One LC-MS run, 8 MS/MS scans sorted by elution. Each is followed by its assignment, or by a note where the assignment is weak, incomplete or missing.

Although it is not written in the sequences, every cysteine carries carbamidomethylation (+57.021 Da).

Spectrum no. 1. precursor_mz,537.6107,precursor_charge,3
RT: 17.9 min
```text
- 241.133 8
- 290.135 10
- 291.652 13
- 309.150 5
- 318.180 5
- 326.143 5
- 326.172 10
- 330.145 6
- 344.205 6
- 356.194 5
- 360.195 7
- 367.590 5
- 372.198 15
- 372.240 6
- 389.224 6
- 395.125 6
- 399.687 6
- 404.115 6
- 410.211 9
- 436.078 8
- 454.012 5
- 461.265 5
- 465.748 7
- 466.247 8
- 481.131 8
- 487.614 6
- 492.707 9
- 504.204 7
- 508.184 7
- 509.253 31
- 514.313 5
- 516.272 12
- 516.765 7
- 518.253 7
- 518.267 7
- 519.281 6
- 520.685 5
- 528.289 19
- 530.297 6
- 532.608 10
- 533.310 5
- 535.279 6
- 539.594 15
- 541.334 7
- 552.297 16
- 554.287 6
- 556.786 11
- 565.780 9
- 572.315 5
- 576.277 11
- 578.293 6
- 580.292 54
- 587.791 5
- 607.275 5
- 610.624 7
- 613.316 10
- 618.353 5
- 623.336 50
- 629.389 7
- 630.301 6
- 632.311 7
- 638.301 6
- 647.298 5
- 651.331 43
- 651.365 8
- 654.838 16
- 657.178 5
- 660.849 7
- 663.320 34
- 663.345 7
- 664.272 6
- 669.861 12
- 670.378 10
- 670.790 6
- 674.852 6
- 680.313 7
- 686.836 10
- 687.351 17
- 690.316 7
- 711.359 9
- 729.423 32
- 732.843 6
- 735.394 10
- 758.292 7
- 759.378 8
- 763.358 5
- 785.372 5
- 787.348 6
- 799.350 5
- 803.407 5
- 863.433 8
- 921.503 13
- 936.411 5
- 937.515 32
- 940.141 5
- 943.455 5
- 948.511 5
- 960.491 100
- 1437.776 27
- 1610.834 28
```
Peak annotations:
ion	m/z
b7^2	326.17
a4	344.21
b4	372.20
b10-18^2	465.75
b10-17^2	466.25
b5	509.25
y10^2	516.27
b11^2	518.27
a6	552.30
b6	580.29
a7	623.34
b7	651.33
y6	663.32
y7-17	759.38
y8	863.43
y9-17	943.46
b10	948.51
y9	960.49
Leading candidate: RSAGHAAPSLSCGALR
How sure: 90%
Other possibilities: none

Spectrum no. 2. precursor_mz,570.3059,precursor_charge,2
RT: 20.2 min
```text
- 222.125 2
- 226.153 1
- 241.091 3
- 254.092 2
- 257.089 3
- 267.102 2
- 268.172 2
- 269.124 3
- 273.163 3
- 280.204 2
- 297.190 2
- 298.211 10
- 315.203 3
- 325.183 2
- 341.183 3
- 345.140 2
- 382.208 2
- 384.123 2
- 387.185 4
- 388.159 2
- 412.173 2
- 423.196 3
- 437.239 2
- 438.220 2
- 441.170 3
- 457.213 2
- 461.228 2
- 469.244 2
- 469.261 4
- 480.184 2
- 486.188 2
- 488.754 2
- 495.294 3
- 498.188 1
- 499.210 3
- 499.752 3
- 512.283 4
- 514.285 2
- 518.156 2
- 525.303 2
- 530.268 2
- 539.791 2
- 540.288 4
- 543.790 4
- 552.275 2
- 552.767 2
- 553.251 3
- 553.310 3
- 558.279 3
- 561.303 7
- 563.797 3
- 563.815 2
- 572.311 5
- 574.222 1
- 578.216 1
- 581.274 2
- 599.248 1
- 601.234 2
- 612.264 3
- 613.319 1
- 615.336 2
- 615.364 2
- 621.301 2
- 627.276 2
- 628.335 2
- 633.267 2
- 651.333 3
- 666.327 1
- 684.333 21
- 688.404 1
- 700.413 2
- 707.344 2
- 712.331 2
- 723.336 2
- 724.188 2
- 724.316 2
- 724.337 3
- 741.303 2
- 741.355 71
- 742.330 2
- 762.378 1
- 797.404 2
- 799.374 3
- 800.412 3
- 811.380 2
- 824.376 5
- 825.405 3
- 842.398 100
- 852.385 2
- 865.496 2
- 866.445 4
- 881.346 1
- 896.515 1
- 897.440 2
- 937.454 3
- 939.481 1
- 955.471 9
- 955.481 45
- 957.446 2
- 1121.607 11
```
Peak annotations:
ion	m/z
y2-18	226.15
internal GPN	269.12
b3-18	280.20
b3	298.21
y3-17	341.18
internal LTGD	387.19
y10-18^2	469.24
y5	512.28
y6-17	552.28
parent-18^2	561.30
b7	628.34
y7-18	666.33
y7	684.33
y8-18	723.34
y8-17	724.32
y8	741.36
y9-18	824.38
y9	842.40
y10	955.48
Leading candidate: AILTGDGGPNPK
How sure: 90%
Other possibilities: none

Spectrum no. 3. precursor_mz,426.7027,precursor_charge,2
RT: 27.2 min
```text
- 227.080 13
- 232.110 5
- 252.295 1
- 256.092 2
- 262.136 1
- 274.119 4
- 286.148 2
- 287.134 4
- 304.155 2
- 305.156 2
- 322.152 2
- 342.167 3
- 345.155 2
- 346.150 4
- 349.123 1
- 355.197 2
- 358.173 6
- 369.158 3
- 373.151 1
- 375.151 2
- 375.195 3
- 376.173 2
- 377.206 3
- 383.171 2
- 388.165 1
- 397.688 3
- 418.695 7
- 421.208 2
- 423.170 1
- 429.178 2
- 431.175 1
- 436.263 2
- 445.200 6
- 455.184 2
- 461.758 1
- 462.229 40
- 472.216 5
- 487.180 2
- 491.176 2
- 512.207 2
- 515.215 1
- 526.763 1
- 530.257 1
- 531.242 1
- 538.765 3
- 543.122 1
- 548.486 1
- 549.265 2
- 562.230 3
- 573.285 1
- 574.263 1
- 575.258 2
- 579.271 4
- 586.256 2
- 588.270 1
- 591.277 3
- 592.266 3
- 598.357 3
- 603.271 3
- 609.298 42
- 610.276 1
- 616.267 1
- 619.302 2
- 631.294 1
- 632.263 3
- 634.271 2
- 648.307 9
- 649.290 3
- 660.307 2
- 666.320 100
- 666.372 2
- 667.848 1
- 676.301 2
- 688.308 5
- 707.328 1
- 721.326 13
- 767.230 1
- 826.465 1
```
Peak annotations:
ion	m/z
y2-18	286.15
y2-17	287.13
y2	304.16
y5^2	305.16
y3-17	358.17
y3	375.20
y4-17	445.20
y4	462.23
b5-18	531.24
y5-18	591.28
y5-17	592.27
y5	609.30
y6-18	648.31
y6-17	649.29
y6	666.32
Leading candidate: WGFSAER
How sure: 99%
Other possibilities: none

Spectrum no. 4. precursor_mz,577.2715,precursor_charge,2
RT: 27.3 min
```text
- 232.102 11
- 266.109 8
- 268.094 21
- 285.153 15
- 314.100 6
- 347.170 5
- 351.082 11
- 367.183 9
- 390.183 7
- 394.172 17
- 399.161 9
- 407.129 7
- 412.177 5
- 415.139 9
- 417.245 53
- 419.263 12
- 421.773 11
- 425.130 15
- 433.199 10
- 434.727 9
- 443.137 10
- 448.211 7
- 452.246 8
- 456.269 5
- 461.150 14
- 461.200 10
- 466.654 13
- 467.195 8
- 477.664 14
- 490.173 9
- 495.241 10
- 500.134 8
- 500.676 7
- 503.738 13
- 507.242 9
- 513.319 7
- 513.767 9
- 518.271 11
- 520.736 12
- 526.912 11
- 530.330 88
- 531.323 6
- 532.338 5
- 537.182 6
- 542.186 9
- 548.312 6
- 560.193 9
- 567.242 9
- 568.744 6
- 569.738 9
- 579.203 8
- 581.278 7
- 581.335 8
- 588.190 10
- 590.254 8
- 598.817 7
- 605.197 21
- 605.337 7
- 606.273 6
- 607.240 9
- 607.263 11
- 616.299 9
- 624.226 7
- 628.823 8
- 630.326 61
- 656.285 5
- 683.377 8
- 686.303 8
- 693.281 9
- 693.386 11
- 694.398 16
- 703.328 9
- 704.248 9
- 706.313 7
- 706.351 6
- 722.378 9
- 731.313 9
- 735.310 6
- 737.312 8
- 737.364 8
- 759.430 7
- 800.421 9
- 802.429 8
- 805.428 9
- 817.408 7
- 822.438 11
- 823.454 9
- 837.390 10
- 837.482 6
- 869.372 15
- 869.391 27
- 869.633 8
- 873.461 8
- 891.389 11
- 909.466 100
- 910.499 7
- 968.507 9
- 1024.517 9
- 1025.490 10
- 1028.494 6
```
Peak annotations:
ion	m/z
b3-18	314.10
y3	417.25
b4-18	443.14
b4	461.15
y8-18^2	503.74
y4	530.33
b5	624.23
y5	693.39
b6	737.31
y6	822.44
y7	909.47
Leading candidate: EDSEYLLER
How sure: 99%
Other possibilities: none

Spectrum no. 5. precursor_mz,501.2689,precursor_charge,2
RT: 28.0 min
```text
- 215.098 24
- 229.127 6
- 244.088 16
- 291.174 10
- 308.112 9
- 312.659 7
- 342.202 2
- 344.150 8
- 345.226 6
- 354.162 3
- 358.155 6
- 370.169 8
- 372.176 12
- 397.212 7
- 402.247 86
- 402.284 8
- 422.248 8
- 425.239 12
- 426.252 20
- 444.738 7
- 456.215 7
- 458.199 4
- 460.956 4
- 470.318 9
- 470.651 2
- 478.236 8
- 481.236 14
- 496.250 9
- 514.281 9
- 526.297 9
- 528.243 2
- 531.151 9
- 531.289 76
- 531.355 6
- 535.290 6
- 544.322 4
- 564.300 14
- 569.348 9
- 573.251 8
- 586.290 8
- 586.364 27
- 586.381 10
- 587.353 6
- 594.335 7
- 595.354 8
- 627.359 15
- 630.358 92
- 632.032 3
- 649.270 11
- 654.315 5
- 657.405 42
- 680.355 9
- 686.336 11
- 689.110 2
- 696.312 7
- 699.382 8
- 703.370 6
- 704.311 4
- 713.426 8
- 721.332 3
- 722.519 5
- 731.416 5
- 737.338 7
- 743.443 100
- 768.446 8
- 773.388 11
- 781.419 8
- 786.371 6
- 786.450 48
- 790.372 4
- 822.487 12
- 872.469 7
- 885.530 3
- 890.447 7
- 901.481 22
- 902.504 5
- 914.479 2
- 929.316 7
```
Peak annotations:
ion	m/z
internal ELV	342.20
y3	345.23
b3	372.18
y4	402.25
y5	531.29
y6	630.36
y7	743.44
Leading candidate: EELVEGLGR
How sure: 99%
Other possibilities: none

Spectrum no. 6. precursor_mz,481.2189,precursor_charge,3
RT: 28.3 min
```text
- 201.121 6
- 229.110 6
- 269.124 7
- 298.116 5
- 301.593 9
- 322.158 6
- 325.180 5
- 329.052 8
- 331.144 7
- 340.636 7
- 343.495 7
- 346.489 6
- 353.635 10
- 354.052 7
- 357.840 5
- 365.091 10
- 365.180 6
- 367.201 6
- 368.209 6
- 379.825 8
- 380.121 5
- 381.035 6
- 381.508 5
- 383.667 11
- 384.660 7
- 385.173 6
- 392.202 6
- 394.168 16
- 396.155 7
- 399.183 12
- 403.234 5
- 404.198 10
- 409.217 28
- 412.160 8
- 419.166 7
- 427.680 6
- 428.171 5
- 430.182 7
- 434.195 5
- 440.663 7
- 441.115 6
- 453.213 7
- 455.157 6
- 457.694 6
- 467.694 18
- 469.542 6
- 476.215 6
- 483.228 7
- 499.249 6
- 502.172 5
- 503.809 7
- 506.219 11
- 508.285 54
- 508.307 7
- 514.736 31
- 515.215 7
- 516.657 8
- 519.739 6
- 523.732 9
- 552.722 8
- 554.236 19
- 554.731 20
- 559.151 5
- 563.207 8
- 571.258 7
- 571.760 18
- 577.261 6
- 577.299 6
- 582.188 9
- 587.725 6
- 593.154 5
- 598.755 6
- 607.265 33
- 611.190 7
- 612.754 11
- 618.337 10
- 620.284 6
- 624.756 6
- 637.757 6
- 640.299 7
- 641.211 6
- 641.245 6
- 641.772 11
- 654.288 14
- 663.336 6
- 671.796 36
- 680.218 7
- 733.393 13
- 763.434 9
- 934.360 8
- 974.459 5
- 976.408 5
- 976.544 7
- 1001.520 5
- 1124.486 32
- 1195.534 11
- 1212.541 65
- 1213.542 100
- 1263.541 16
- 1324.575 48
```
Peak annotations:
ion	m/z
a2	201.12
y10^3	381.51
y4	506.22
y9^2	515.22
y10^2	571.76
y11-17^2	598.76
y11^2	607.27
y10-18	1124.49
y11-18	1195.53
y11	1213.54
Leading candidate: IDALMGFMGSEDR
How sure: 75%
Other possibilities: none

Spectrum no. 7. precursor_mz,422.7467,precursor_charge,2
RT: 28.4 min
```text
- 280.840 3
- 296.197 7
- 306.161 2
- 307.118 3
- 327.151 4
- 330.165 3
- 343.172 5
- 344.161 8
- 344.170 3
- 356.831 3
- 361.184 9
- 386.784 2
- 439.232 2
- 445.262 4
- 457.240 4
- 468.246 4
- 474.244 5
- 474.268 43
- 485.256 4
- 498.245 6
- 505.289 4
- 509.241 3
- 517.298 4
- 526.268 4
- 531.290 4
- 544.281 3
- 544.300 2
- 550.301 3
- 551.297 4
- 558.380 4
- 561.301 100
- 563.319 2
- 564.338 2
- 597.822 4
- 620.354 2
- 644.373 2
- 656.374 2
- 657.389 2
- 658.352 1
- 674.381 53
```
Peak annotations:
ion	m/z
internal SIE	330.17
y3-18	343.17
y3-17	344.16
y3	361.18
y4-17	457.24
y4	474.27
y5-17	544.28
y5	561.30
y6-18	656.37
y6	674.38
Leading candidate: GIISIEGR
How sure: 99%
Other possibilities: none

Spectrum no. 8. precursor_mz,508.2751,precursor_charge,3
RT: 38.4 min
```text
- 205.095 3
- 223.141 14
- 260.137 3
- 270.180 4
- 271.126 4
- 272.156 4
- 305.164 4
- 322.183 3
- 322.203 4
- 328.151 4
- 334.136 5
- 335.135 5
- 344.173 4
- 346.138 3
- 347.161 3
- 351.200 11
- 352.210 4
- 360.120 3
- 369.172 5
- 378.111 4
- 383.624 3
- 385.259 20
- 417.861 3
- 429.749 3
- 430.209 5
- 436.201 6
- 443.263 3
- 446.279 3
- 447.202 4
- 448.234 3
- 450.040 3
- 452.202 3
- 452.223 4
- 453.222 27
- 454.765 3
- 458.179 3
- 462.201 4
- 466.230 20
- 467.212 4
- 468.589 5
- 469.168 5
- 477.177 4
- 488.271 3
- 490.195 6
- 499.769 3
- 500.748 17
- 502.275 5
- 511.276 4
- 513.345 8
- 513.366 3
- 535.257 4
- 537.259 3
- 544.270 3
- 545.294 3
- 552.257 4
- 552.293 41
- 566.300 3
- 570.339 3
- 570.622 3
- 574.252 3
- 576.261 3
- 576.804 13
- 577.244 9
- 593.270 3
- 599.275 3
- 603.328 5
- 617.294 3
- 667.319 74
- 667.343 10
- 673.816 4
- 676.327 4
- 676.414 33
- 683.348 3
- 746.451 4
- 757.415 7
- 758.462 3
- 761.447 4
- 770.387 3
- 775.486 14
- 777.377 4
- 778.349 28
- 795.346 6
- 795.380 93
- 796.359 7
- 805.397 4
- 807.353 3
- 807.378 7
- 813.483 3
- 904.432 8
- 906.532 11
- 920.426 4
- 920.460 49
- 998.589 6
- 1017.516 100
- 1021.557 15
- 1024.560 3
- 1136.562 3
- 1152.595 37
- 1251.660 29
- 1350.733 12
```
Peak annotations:
ion	m/z
internal AVV	270.18
b3	272.16
y3	385.26
b5	502.28
y8^2	511.28
y4	513.35
y9^2	576.80
b6-18	599.28
b6	617.29
y11-17^2	667.34
y5	676.41
y6-17	758.46
y6	775.49
y7	906.53
y8	1021.56
y9	1152.60
y10	1251.66
y11	1350.73
Leading candidate: TAVVMDMVYKPLR
How sure: 99%
Other possibilities: none

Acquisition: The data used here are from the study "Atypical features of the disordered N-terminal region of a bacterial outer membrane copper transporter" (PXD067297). The sample originates from Caulobacter vibrioides NA1000. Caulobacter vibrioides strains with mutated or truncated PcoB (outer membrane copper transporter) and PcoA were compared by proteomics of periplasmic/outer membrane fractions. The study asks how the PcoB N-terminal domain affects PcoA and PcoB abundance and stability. The sample: strain: NA1000; medium: PYE. Protease: trypsin. Mass spectrometer: timsTOF Pro.